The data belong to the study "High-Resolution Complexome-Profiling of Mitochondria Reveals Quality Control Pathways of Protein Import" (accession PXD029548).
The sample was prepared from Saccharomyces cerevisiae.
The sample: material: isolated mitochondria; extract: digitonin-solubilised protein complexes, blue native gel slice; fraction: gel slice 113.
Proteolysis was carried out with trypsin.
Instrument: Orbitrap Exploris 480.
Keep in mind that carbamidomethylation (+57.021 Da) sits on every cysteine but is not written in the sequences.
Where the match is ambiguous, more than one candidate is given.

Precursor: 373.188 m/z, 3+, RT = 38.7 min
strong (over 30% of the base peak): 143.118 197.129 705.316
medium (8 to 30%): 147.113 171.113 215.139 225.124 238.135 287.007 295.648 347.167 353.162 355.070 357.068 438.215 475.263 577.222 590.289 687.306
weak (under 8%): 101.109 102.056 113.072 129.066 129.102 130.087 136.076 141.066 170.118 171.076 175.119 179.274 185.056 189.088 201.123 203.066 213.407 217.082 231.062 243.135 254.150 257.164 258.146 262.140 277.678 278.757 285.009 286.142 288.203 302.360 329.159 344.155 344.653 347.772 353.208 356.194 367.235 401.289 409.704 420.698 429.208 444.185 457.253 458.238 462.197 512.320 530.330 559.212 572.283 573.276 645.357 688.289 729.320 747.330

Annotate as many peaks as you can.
{"147.113": "y1", "262.140": "y2", "475.263": "y4", "238.135": "y4++", "590.289": "y5", "295.648": "y5++", "705.316": "y6", "353.162": "y6++", "409.704": "y7++", "438.215": "y8++", "243.135": "b2", "129.102": "y1-H2O", "130.087": "y1-NH3", "457.253": "y4-H2O", "458.238": "y4-NH3", "572.283": "y5-H2O", "687.306": "y6-H2O", "688.289": "y6-NH3", "344.155": "y6-H2O++", "429.208": "y8-H2O++", "225.124": "b2-H2O", "102.056": "a1", "215.139": "a2", "143.118": "int(LG-CO)", "171.113": "int(LG)", "203.066": "int(DD-CO)", "231.062": "int(DD)", "286.142": "int(GID)", "329.159": "int(DGR)", "444.185": "int(DDGR)"}

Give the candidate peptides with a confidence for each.
- ELGIDDGRDK 99%

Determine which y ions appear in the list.
y1, y2, y4, y5, y6, y7 and y8.

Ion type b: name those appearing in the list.
b2.

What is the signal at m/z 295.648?
For m/z 295.648, the assignment is y5++: the last 5 residues (DGRDK), charge 2+.